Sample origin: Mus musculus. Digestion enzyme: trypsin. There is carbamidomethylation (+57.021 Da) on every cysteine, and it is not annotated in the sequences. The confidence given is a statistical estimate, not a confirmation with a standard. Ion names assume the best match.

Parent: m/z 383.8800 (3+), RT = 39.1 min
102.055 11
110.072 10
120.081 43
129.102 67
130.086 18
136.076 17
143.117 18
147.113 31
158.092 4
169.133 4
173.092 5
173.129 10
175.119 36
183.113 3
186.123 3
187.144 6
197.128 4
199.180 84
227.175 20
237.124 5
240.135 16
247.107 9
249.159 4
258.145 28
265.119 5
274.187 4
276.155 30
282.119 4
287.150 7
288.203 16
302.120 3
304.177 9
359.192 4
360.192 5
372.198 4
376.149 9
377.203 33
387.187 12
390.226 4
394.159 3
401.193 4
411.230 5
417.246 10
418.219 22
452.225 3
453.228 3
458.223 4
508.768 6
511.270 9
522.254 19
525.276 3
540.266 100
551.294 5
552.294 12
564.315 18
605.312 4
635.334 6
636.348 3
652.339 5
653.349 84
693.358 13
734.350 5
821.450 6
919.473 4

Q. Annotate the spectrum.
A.
  102.055 immonium E
  120.081 immonium F
  158.092 y1-NH3
  175.119 y1
  183.113 b2-NH3
  288.203 y2
  411.230 y6++
  417.246 y3
  511.270 y8++
  564.315 y4
  693.358 y5
  821.450 y6

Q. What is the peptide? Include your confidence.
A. KAEKEFELR [0.99]